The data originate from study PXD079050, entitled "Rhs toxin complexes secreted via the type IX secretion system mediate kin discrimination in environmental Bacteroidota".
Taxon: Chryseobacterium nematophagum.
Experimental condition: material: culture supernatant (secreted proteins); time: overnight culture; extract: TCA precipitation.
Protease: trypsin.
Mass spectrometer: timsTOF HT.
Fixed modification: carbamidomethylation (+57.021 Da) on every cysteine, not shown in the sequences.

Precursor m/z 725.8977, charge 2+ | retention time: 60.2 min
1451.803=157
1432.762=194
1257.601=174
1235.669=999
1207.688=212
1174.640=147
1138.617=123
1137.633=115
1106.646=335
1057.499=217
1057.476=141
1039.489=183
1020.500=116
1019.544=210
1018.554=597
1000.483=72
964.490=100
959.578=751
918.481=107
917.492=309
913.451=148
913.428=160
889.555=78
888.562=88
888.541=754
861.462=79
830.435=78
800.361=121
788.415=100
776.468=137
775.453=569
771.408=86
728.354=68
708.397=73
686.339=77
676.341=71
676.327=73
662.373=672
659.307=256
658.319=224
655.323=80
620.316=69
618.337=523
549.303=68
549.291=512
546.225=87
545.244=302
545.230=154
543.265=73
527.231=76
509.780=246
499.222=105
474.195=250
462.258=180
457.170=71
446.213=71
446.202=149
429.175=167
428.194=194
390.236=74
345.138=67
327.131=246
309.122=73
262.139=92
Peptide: ENTFALLISSIDK
P(correct): 0.99
Competing matches: none
Modified residues: none
Theoretical neutral mass: 1449.7715 Da
Mass error: +6.4 ppm
Intensity explained: 42%
Bonds covered: 9 of 12
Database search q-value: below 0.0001
Order not shown by the fragments: E1-N2, S10-I11, D12-K13
Assigned peaks: 262.139 is y2, 327.131 is b3-H2O, 345.138 is b3, 462.258 is y4, 474.195 is b4-H2O, 545.230 is b5-H2O, 546.225 is b5-NH3, 549.291 is y5, 658.319 is b6-H2O, 659.307 is b6-NH3, 662.373 is y6, 676.327 is b6, 771.408 is b7-H2O, 775.453 is y7, 888.541 is y8, 959.578 is y9, 1106.646 is y10, 1207.688 is y11